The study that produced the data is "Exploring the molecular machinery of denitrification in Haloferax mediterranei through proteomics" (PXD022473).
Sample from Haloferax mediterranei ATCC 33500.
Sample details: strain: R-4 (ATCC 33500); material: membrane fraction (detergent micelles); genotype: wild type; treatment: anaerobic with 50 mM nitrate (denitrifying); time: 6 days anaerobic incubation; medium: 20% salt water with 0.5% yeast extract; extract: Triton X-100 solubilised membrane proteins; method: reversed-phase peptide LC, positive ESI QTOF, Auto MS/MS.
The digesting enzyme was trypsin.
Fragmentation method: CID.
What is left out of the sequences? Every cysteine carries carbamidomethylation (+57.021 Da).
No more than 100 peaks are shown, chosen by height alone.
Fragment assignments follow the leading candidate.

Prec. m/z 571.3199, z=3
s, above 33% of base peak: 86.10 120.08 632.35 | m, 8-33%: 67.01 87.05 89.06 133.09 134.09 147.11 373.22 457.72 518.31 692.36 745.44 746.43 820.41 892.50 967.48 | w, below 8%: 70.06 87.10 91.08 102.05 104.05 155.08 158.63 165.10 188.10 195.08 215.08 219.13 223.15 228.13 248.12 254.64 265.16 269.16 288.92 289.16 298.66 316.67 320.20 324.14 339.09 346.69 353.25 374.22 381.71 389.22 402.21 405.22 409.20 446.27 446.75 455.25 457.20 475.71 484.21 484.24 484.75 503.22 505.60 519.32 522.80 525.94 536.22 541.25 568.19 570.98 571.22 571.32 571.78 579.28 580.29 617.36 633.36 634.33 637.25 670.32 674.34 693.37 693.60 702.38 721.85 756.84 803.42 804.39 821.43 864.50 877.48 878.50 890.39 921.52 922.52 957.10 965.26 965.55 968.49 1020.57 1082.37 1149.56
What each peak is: 147.11 is y1 +K; 579.28 is y5; 692.36 is y6 +I; 346.69 is y6²⁺; 820.41 is y7 +Q; 967.48 is y8 +F; 484.24 is y8²⁺; 405.22 is b4; 518.31 is b5 +L; 632.35 is b6 +N; 316.67 is b6²⁺; 745.44 is b7 +L; 373.22 is b7²⁺; 892.50 is b8 +F; 446.75 is b8²⁺; 1020.57 is b9 +Q; 674.34 is y6-H2O; 402.21 is y7-NH3²⁺; 702.38 is y12-NH3²⁺; 155.08 is internal GP; 228.13 is internal LN; 389.22 is internal LFQ; 70.06 is imm. P; 86.10 is imm. L/I; 87.05 is imm. N; 102.05 is imm. E; 104.05 is imm. M; 120.08 is imm. F; 87.10 is imm. L/I 13C; 580.29 is y5 13C; 693.37 is y6 13C; 746.43 is b7 13C
Sequences that fit:
* HGPLLNLFQIEMTAK: highly likely, 90%
PTMs: none | Molecular formula: C78H126N20O21S | Calculated mass: 1710.9127 Da | Precursor error: +14.7 ppm | Explained intensity: 53% | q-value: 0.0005 | Taxon: Haloferax mediterranei | Order not fixed by the main ion series: H1-L4, E11-A14